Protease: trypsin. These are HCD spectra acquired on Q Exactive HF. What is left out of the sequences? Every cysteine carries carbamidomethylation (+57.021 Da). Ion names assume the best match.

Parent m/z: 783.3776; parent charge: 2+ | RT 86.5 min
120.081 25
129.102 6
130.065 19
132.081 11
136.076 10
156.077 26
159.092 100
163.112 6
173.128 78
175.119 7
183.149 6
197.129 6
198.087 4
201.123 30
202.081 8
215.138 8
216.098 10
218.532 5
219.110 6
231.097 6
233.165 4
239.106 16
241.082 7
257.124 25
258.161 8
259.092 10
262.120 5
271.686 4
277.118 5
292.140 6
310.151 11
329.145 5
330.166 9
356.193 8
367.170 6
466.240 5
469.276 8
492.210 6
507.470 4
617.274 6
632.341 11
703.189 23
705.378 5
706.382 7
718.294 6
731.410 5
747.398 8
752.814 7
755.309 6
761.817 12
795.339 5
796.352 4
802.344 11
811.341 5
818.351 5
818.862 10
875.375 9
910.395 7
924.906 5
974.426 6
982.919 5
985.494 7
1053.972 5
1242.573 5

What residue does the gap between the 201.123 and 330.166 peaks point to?
The residue matching the gap of 129.043 is glutamate (E), residue mass 129.043.

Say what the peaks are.
y1 (156.077), y2 (257.124), y3 (356.193), y4 (469.276), y5 (632.341), y6 (731.410), b2 (201.123), b3 (330.166), a2 (173.128), int. NDV (329.145), int. NDVY (492.210), Imm-F (120.081), Imm-Y (136.076)

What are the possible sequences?
SLEEFNDVYLVTH
Estimated probability: 99%